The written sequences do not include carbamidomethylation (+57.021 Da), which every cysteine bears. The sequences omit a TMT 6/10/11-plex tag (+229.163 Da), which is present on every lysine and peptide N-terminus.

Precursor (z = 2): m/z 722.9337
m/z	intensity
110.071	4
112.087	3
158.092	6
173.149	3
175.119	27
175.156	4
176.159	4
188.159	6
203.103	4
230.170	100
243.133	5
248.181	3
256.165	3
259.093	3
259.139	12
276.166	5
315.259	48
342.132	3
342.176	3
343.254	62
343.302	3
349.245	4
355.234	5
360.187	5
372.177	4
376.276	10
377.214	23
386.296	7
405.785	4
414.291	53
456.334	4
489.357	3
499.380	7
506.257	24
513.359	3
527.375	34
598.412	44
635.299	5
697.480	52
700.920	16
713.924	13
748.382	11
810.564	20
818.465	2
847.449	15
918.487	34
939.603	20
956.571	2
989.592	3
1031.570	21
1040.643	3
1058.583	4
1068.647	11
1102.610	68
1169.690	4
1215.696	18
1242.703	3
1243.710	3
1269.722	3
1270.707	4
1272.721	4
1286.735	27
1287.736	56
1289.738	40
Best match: IAIAVLEETTR - 0.99
Modified residues: only the fixed ones; Chemical formula: C61[13C]4H114N15[15N]O20; Monoisotopic mass: 1443.8500 Da; Error: +2.0 ppm; Intensity explained: 75%; Cleavages seen: 10 of 10; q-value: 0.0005; Protein: E3 SUMO-protein ligase RanBP2 (Ranbp2, Q9ERU9); Neutral mass: 1443.853 Da; Order not shown by the fragments: none
Peak identities: 175.12: y(1), 276.17: y(2), 377.21: y(3), 506.26: y(4), 635.30: y(5), 748.38: y(6), 847.45: y(7), 918.49: y(8), 1031.57: y(9), 1102.61: y(10), 343.25: b(1), 414.29: b(2), 527.38: b(3), 598.41: b(4), 697.48: b(5), 810.56: b(6), 939.60: b(7), 1068.65: b(8), 1169.69: b(9), 158.09: y(1)-NH3, 259.14: y(2)-NH3, 360.19: y(3)-NH3, 315.26: a(1), 386.30: a(2), 499.38: a(3), 713.92: parent-H2O 2+, 203.10: int. TT, 243.13: int. LE, 256.17: int. AIA, 259.09: int. EE, 355.23: int. AIAV, 372.18: int. LEE, 112.09: imm. R-NH3, 230.17: tag ion

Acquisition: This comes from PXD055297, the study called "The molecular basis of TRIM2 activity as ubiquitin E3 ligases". Species in the dataset: Homo sapiens and Mus musculus. Sample conditions: method: TMT isobaric labelling, high pH reversed-phase fractionation, nanoLC-MS/MS DDA; fraction: fraction 3. Digestion: trypsin. Peptide fragmentation: HCD.